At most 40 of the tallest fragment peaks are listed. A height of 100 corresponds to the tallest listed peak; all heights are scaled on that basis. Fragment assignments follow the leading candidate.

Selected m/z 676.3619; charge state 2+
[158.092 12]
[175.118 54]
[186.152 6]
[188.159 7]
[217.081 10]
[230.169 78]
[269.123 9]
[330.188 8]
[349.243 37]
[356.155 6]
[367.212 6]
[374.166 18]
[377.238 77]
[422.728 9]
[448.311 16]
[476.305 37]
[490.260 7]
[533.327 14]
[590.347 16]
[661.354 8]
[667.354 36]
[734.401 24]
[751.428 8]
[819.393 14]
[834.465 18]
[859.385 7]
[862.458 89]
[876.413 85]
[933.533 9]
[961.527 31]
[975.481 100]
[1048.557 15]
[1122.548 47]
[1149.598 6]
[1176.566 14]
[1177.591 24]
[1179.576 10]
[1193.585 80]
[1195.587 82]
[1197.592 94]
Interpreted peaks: 175.118 (y1), 490.260 (y4), 819.393 (y8), 876.413 (y9), 975.481 (y10), 377.238 (b1), 476.305 (b2), 533.327 (b3), 590.347 (b4), 734.401 (b6), 862.458 (b7), 961.527 (b8), 1048.557 (b9), 1177.591 (b10), 158.092 (y1-NH3), 374.166 (y3-NH3), 859.385 (y9-NH3), 349.243 (a1), 448.311 (a2), 834.465 (a7), 933.533 (a8), 1149.598 (a10), 667.354 (precursor-H2O++), 217.081 (internal-SE), 230.169 (intact tag)
Assignment: [+229.1629]-FVGGSGQVSER
Est. probability: 99%
Could also be: nothing close
PTMs: a TMT 6/10/11-plex tag on the N-terminus; Formula: C55[13C]4H95N16[15N]O19; Theoretical neutral mass: 1350.7095 Da; Precursor mass error: -0.2 ppm; Intensity explained: 68%; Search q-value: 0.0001; Measured neutral mass: 1350.709 Da; Residues whose order the peaks leave open: S5-G6

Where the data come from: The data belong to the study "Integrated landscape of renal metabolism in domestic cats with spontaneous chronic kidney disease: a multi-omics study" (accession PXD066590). Sample origin: Felis catus. Sample details: material: kidney cortex. Digested with trypsin. Acquisition was done on Orbitrap Fusion Lumos.